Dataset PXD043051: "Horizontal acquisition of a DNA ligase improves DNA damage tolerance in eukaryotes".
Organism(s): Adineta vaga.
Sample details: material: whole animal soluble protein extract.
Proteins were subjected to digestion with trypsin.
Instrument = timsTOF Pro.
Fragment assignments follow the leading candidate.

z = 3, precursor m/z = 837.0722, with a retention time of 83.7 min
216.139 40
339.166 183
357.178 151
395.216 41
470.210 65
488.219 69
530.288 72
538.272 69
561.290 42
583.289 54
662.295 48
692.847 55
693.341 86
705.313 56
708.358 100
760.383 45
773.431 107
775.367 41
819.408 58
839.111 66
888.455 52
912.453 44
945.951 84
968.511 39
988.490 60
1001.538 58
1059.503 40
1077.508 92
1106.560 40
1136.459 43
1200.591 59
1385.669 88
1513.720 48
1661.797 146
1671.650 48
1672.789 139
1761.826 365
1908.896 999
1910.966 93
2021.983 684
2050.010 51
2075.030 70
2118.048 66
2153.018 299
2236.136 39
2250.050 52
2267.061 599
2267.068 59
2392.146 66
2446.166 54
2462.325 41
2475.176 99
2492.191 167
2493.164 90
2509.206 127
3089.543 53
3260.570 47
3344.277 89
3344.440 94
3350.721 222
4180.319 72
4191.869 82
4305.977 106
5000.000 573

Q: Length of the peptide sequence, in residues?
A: Length: 21 residues.

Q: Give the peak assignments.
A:
* 773.43 = y7
* 888.46 = y8 +D
* 1001.54 = y9 +L
* 692.85 = y12(2+) +HMD
* 1513.72 = y13 +E
* 1761.83 = y15 +TF
* 1908.90 = y16 +F
* 2021.98 = y17 +I
* 2153.02 = y18 +M
* 2267.06 = y19 +N
* 357.18 = b3 +ELN
* 488.22 = b4 +M
* 945.95 = y16-H2O(2+)
* 2250.05 = y19-NH3
* 339.17 = b3-H2O
* 470.21 = b4-H2O
* 583.29 = b5-H2O
* 2509.21 = parent

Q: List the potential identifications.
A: ELNMIFTFEHMDLDGGKWTPK
Conf.: high, 99%